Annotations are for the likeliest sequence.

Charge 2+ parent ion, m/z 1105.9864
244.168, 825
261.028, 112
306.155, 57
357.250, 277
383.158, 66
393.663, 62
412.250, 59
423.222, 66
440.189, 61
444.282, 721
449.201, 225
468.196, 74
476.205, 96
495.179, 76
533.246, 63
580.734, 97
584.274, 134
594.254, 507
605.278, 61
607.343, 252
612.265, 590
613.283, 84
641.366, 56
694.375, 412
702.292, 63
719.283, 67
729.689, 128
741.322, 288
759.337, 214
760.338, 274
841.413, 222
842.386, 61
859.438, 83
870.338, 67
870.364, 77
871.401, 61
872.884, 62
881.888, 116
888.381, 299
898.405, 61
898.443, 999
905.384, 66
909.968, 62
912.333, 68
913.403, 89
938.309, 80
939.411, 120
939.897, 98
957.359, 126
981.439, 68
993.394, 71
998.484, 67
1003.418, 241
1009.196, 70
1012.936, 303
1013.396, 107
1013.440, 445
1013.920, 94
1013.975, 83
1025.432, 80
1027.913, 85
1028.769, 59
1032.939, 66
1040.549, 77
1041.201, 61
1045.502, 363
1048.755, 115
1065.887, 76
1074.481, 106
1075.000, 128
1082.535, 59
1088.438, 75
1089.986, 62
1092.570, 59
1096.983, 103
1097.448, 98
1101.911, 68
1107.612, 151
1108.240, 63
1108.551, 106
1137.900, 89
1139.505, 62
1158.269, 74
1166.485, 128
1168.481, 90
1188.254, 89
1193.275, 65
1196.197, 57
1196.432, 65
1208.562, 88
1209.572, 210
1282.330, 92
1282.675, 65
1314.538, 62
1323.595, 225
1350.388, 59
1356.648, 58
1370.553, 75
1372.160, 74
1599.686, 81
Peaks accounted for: 244.168: y2 +PK; 357.250: y3 +L; 444.282: y4 +S; 607.343: y5 +Y; 694.375: y6 +S; 841.413: y7 +M(+15.99); 898.443: y8 +G; 1045.502: y9 +F; 1208.562: y10 +Y; 1323.595: y11 +D; 1599.686: y13 +FE; 881.888: y14++ +Y; 939.411: y15++ +D; 1012.936: y16++ +F; 449.201: b4; 612.265: b5 +Y; 759.337: b6 +F; 888.381: b7 +E; 1003.418: b8 +D; 1166.485: b9 +Y; 1370.553: b11 +FG; 872.884: y14-H2O++; 594.254: b5-H2O; 741.322: b6-H2O; 870.364: b7-H2O; 584.274: a5; 1096.983: precursor-H2O++; 1013.440: y16++ iso1
Top hit: SVFDYFEDYFGM(+15.99)SYSLPK, 99%
PTMs: oxidation on M12 | Monoisotopic mass: 2209.9554 Da | Bonds covered: 15 of 17 | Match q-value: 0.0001 | Protein match: Glutamyl aminopeptidase (ENPEP, Q32LQ0) | Position in protein: 330-347 | Protein's organism: Bos taurus | Order not fixed by the main ion series: S1-V2, P17-K18

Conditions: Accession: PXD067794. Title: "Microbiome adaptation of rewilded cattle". Sampled organism(s): Bos taurus. Recorded for this sample: material: feces; setting: rewilded free-ranging herd, forest and coastal foraging; extract: microbial cell protein, in-gel tryptic digest. enzyme=trypsin. Acquisition instrument: timsTOF Pro.